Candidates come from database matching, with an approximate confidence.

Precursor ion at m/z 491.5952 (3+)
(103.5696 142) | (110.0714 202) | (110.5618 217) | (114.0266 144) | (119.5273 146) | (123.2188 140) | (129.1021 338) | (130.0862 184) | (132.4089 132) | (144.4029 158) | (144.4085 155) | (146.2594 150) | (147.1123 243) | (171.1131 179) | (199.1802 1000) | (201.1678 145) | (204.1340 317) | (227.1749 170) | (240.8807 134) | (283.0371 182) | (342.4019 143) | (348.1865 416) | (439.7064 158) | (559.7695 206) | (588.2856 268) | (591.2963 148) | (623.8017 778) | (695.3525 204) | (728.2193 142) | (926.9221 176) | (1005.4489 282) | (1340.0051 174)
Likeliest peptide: LLAGLEADRADGSGK (secure)
Formula: C61H105N19O23
Precursor error: +0.5 ppm
Matched intensity: 58%
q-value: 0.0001
From protein: selenide, water dikinase (SEPHS2, A0A671TV49)
Protein positions: 50-64
Species: Sparus aurata
Observed mass: 1471.764 Da
Interpreted peaks: y1-H2O (129.1021); y1-NH3 (130.0862); y1 (147.1123); internal GL (171.1131); a2 (199.1802); y2 (204.1340); b2 (227.1749); y4 (348.1865); y11(2+) (559.7695); y12(2+) (588.2856); y13(2+) (623.8017); y10 (1005.4489)

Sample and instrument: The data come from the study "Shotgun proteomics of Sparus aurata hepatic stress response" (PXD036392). The sample comes from Sparus aurata. The sample: material: liver; trial: overcrowding; time: 54 days. Peptides were produced with trypsin as the protease. These spectra were measured on Q Exactive.